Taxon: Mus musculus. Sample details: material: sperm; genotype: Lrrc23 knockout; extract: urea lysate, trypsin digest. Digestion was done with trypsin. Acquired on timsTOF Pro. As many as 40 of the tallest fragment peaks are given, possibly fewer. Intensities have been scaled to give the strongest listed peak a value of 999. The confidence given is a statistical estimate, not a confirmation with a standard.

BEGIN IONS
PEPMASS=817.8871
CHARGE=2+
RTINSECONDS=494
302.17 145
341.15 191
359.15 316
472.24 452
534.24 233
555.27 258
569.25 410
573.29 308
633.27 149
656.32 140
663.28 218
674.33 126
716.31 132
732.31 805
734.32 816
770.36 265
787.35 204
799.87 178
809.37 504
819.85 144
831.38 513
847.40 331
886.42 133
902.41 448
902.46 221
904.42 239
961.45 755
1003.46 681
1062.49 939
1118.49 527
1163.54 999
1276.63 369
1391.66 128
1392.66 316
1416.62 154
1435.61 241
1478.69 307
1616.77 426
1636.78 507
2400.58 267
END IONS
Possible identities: {"[Carbamidomethyl]-VSDLTTNLAEEEEK": 0.90}
Mods: carbamidomethylation on the N-terminus
Molecular formula: C67H111N17O30
Precursor error: -5.3 ppm
Bonds covered: 10 of 13
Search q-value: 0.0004
From protein: Myosin-11 (Myh11, O08638)
Protein positions: 1008-1021
Species: Mus musculus
Measured neutral mass: 1633.760 Da
Peak assignments:
1163.54	y10+
1062.49	y9+
734.32	y6+
961.45	y8+
809.37	parent-NH3++
472.24	b4+
1276.63	y11+
847.40	y7+
359.15	b3+
573.29	b5+
1478.69	y13+
770.36	b7-H2O+
555.27	b5-H2O+
534.24	y4+
663.28	y5+
341.15	b3-H2O+
656.32	b6-H2O+
716.31	y6-H2O+
1391.66	y12+
674.33	b6+